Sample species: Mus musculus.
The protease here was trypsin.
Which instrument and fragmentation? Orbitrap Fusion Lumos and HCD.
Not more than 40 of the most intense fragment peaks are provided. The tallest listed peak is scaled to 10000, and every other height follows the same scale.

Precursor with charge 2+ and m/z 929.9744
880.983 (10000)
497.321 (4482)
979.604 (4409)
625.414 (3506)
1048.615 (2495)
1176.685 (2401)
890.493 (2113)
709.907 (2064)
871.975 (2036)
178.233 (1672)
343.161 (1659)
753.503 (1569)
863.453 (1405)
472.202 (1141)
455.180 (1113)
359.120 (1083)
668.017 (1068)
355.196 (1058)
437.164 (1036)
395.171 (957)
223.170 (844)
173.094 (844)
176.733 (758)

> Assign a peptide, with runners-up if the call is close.
LNDELQS(ph)PEKKPRPK
Estimated probability: 0.99

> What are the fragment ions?
- 497.321: y4
- 625.414: y5 +K
- 753.503: y6 +K
- 979.604: y8 +PE
- 343.161: b3 +LND
- 472.202: b4 +E
- 1048.615: y9-H3PO4
- 1176.685: y10-H3PO4
- 709.907: y12-H3PO4²⁺
- 455.180: b4-NH3
- 880.983: precursor-H3PO4²⁺
- 355.196: int(PEK)
- 359.120: int(NDE)

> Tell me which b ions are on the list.
b3 and b4.

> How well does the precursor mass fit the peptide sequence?
theoretical_mz=929.9748; error=-0.4 ppm.

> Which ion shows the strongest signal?
The peak at m/z 880.983 is assigned to precursor-H3PO4²⁺, which represents the whole peptide after loss of phosphoric acid.

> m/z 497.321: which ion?
The peak at m/z 497.321 is the ion y4, which here means the last 4 residues (PRPK), charge 1+.